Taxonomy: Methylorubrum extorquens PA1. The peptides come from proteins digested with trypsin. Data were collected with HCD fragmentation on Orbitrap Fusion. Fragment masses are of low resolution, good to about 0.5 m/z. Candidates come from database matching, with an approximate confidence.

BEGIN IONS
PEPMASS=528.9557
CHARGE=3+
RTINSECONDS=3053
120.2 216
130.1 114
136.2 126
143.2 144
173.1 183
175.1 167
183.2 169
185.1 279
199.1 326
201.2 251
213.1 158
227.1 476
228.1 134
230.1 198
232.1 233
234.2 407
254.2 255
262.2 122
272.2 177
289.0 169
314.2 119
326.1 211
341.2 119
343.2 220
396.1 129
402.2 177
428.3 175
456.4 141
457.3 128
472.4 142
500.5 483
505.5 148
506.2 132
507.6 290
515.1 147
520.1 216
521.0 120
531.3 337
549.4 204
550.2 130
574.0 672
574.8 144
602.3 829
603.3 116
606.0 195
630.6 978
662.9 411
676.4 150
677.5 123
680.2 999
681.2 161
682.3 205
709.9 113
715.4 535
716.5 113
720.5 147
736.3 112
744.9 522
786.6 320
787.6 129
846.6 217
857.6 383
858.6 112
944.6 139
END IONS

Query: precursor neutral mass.
The expression (m/z − 1.00728) × 3 evaluates to 1583.845 Da.

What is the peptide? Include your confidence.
{"PEVIFSGPAGRLEGR": "99%"}

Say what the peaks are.
  120.2 F immonium
  175.1 y1+
  199.1 a2+
  227.1 b2+
  232.1 y2+
  326.1 b3+
  343.2 y3-H2O+
  428.3 y8++
  500.5 y10++
  574.0 y11++
  630.6 y12++ or y5+
  680.2 y13++
  744.9 y14++

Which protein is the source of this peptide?
Alpha/beta hydrolase (BK022_24635, A0A1S1NVF0), residues 2 to 16.